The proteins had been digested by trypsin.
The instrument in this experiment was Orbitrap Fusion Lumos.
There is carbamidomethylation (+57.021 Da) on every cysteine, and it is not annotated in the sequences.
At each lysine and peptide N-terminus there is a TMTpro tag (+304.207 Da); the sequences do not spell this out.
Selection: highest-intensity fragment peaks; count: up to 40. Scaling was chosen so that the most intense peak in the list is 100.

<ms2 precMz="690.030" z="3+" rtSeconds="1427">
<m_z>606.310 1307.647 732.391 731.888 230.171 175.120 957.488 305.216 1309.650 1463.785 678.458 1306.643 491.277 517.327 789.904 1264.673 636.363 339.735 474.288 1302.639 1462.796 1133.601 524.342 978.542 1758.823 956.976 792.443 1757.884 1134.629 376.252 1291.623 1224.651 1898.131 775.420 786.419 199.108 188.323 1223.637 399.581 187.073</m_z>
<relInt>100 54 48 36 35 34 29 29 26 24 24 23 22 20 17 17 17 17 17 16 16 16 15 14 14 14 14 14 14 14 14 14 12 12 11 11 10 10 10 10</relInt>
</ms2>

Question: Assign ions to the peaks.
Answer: y1 (175.120), y3 (678.458), y3++ (339.735), y6++ (474.288), y9 (1264.673), y11++ (731.888), b1 (376.252), b2 (491.277), b3 (606.310), cleaved tag (305.216), y11++ 13C (732.391)

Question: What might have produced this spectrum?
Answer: ADDPTMGEGPDKAR
ID confidence: 99%

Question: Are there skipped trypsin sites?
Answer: 1 skipped, after K12.

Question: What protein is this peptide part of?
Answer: Syntaxin-binding protein 1 (Stxbp1, O08599), residues 214 to 227.